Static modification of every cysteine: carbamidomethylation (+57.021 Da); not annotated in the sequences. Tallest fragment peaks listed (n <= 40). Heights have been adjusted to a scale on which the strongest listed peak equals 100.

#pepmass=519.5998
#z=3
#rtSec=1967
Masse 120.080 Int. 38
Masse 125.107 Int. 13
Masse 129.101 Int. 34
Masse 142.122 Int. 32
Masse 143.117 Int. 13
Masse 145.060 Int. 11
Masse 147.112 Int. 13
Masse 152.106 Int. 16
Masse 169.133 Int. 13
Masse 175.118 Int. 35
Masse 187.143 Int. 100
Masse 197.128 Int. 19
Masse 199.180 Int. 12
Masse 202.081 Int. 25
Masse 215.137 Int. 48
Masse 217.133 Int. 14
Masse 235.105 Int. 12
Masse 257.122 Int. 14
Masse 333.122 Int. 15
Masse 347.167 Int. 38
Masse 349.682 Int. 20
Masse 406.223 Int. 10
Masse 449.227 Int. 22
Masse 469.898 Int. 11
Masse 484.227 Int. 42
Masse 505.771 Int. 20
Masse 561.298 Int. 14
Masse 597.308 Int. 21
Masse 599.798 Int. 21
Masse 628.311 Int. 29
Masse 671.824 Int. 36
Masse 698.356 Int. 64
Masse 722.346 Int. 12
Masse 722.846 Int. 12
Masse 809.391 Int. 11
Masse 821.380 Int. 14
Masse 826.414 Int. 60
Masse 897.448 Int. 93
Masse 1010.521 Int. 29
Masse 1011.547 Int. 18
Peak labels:
  145.060 int SG
  175.118 y1
  187.143 a2
  197.128 b2-H2O
  202.081 int SGG
  215.137 b2
  333.122 int SGGM
  347.167 y3
  349.682 y6 2+
  449.227 y8 2+
  484.227 y4
  505.771 y9 2+
  597.308 y5
  599.798 y11 2+
  628.311 y12 2+
  671.824 y13 2+
  698.356 y6
  722.346 y14 2+
  722.846 y14 2+ isotope
  809.391 y7-NH3
  826.414 y7
  897.448 y8
  1010.521 y9
Plausible peptides:
#1 LTSGGMLAQTLHGDR (prob. 99%)
PTMs: none; Elemental formula: C64H109N21O22S; Precursor error: -0.1 ppm; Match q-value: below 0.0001; Measured neutral mass: 1555.778 Da; Order not shown by the fragments: G5-M6, G13-D14

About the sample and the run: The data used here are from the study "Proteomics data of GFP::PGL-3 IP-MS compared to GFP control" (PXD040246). The analysed material came from Caenorhabditis elegans. Conditions of this sample: material: embryos; treatment: heat stress (26 °C); extract: GFP-Trap immunoprecipitation. The enzyme used for digestion was trypsin. These are HCD spectra acquired on Orbitrap Exploris 480.